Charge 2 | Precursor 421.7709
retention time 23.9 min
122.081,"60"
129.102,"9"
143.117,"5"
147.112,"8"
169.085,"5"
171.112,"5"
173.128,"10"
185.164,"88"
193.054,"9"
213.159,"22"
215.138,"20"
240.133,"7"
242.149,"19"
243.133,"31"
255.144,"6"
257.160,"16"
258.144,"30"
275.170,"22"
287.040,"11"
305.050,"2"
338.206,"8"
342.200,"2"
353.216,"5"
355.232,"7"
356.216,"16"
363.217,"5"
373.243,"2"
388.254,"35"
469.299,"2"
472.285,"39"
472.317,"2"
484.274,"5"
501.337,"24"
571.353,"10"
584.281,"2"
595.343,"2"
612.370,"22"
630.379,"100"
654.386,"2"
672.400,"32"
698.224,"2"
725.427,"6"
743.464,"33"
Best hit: VLEILQK
Match confidence: 0.50
Alternative assignments: VIEILQK (0.50)
Leucine and isoleucine cannot be told apart here.
Observed mass: 841.527 Da
Peaks accounted for for the leading candidate: 129.102 (y1-H2O); 147.112 (y1); 185.164 (a2); 213.159 (b2); 215.138 (internal LE-CO); 242.149 (internal LQ); 243.133 (internal LE); 257.160 (y2-H2O); 258.144 (y2-NH3); 275.170 (y2); 338.206 (internal LEI-H2O); 342.200 (b3); 355.232 (internal ILQ); 356.216 (internal LEI); 388.254 (y3); 469.299 (internal LEIL); 484.274 (internal EILQ); 501.337 (y4); 612.370 (y5-H2O); 630.379 (y5); 743.464 (y6)

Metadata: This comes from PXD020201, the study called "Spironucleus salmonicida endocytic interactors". Taxon: Spironucleus salmonicida. The sample: extract: native anti-HA co-immunoprecipitation eluate. Proteolysis was carried out with trypsin. Instrument = Orbitrap Fusion Lumos.